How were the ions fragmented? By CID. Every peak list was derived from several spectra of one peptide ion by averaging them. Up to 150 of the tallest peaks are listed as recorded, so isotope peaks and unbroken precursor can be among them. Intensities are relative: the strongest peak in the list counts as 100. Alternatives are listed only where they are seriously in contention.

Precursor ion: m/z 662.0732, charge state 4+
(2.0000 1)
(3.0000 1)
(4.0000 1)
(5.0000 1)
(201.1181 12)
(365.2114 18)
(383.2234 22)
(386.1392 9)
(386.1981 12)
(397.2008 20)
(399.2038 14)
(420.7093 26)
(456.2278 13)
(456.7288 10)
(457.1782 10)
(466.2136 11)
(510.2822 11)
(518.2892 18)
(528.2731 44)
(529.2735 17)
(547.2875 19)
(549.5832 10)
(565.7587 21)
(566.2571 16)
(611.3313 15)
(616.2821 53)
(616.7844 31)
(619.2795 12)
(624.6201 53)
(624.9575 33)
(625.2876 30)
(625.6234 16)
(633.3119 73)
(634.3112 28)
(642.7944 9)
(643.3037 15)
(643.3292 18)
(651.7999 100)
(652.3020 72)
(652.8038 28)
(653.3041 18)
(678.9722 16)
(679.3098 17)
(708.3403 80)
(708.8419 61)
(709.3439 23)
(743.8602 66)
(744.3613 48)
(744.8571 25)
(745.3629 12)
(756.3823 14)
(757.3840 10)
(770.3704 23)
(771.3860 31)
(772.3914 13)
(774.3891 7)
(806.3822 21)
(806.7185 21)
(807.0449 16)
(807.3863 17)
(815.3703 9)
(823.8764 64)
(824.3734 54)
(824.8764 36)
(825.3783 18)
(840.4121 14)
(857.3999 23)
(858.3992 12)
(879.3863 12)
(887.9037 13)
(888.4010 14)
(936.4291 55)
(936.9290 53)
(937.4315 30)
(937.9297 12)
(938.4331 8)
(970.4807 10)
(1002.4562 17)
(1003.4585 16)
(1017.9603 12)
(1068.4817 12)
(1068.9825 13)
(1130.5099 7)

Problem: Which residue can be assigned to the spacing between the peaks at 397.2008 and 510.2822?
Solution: The spacing of 113.0814 matches leucine or isoleucine (L/I), whose residue mass is 113.0841.

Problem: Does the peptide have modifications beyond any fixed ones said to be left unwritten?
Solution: Yes. What should be reported: carbamidomethylation on C10 and carbamidomethylation on C15.

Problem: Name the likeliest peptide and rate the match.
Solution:
1. DLPAITYPQC[Carbamidomethyl]AIATC[Carbamidomethyl]LSHPHHSR 99%

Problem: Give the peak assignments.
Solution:
399.2038: y3+
633.3119: y5+
770.3704: y6+
857.3999: y7+
970.4807: y8+
1130.5099: y9+
565.7587: y9++
616.2821: y10++
651.7999: y11++
708.3403: y12++
743.8602: y13++
823.8764: y14++
549.5832: y14+++
887.9037: y15++
936.4291: y16++
624.6201: y16+++
1017.9603: y17++
678.9722: y17+++
1068.4817: y18++
806.3822: y21+++
397.2008: b4+
510.2822: b5+
611.3313: b6+
774.3891: b7+
642.7944: y11-H2O++
879.3863: y15-NH3++
756.3823: b7-H2O+
201.1181: a2+
383.2234: internal PAIT
386.1392: internal PQC[Carbamidomethyl]
457.1782: internal PQC[Carbamidomethyl]A
643.3292: internal PAITYP
566.2571: y9++ 13C
616.7844: y10++ 13C
624.9575: y16+++ 13C
625.2876: y16+++ 13C2
625.6234: y16+++ 13C3
634.3112: y5+ 13C
652.3020: y11++ 13C
652.8038: y11++ 13C2
653.3041: y11++ 13C3
679.3098: y17+++ 13C
708.8419: y12++ 13C
709.3439: y12++ 13C2
744.3613: y13++ 13C
744.8571: y13++ 13C2
745.3629: y13++ 13C3
757.3840: b7-H2O+ 13C
806.7185: y21+++ 13C
807.0449: y21+++ 13C2
807.3863: y21+++ 13C3
824.3734: y14++ 13C
824.8764: y14++ 13C2
825.3783: y14++ 13C3
858.3992: y7+ 13C
888.4010: y15++ 13C
936.9290: y16++ 13C
937.4315: y16++ 13C2
937.9297: y16++ 13C3
1068.9825: y18++ 13C

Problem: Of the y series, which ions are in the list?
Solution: y3, y5, y6, y7, y8, y9, y10, y11, y12, y13, y14, y15, y16, y17, y18 and y21.